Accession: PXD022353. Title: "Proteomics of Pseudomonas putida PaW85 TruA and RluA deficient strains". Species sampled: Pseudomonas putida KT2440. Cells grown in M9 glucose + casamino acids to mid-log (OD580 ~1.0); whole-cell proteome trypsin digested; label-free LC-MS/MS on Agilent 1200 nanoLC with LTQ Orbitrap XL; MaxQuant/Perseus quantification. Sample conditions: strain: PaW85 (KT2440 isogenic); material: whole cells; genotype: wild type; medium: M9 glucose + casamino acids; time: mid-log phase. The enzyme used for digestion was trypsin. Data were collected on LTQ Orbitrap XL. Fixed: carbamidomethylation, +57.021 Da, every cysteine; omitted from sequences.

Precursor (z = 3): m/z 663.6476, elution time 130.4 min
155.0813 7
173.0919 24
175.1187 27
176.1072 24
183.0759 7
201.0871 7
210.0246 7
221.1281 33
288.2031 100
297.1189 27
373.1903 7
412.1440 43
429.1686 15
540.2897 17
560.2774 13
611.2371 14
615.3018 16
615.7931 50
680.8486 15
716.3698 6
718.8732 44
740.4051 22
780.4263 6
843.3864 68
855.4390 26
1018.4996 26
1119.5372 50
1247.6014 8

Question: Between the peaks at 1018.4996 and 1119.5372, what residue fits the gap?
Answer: Subtraction gives 101.0376, which matches the residue mass of threonine (T) (101.0477).

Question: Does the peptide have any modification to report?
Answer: None to report.

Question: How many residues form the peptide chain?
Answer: The peptide is 17 residues long.

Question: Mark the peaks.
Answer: a2 at 173.0919, y1 at 175.1187, b2-H2O at 183.0759, b2 at 201.0871, y2 at 288.2031, b3-H2O at 297.1189, b4-H2O at 412.1440, y4 at 540.2897, y9 2+ at 560.2774, b6-H2O at 611.2371, y10-H2O 2+ at 615.3018, y10-NH3 2+ at 615.7931, y11 2+ at 680.8486, y12 2+ at 716.3698, y6 at 740.4051, y7 at 855.4390, y8 at 1018.4996, y9 at 1119.5372, y10 at 1247.6014

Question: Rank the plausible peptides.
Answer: EANDQAIQTYDSLHDLR
Estimated probability: 99%
Also possible: n/a

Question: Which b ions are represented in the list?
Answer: b2.

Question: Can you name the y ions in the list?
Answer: y1, y2, y4, y6, y7, y8, y9, y10, y11 and y12.

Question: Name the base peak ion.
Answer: The annotation at m/z 288.2031 is y2, which stands for the last 2 residues (LR), charge 1+.